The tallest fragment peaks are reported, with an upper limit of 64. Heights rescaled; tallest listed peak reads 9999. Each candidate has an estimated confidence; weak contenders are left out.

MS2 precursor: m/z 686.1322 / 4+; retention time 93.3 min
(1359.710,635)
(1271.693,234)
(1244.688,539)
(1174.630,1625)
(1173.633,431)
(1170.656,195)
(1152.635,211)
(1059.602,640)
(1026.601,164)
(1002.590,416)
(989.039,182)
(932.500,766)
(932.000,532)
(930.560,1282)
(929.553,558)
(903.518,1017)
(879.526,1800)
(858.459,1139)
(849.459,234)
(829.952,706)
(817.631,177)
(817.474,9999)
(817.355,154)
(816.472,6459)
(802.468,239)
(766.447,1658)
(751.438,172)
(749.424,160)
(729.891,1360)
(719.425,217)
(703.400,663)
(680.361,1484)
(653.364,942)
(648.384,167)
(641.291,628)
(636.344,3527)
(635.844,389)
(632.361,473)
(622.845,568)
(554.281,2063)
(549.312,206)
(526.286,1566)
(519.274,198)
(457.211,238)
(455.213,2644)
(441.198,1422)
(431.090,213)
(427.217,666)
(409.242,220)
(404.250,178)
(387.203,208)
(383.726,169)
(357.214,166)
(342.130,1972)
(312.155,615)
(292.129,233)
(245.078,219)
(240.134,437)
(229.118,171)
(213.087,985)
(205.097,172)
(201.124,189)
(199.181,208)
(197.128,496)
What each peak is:
ion	m/z
b4-NH3++	197.128
internal FGS	292.129
internal LDK	357.214
b7++	383.726
y3	404.250
y4	519.274
y12++	622.845
y5	632.361
b6-NH3	636.344
b6	653.364
y13++	680.361
y6	703.400
y14++	729.891
b14++	749.424
b7	766.447
y7	802.468
y16++	829.952
y17-H2O++	849.459
y17++	858.459
b8	879.526
y8	903.518
y18++	932.000
y18++ isotope	932.500
y9	1002.590
b9	1026.601
b11-H2O	1152.635
b11	1170.656
y12	1244.688
y13	1359.710
Candidates, best first:
* KPLANELLFGSLVDGGQVTVALDKEK: near certain
Modifications: none
Calculated monoisotopic mass: 2740.5011 Da
Error: -0.5 ppm
Intensity explained: 36%
Cleavages seen: 16 of 25
Source protein: ATP-dependent Clp protease ATP-binding subunit ClpA (clpA, P0ABI1)
Residues: 714-739
Taxon: Escherichia coli
Stretches of unproven order: K1-E6, G15-Q17, K24-K26
Likely interfering peptide: VPDELPAVNFLR [z=2] - b3 312.155, b4 441.198, y4 549.312, b5 554.281, y5 648.384, y6 719.425, y7 816.472, y8 929.553, y10 1173.633

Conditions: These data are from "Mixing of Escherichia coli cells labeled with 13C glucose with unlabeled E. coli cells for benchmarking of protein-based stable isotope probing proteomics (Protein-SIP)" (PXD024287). Origin (species): Escherichia coli. Sample conditions: strain: K-12; material: cell pellet; medium: M9 minimal medium with glucose. Enzyme: trypsin. These are HCD spectra acquired on Q Exactive Plus.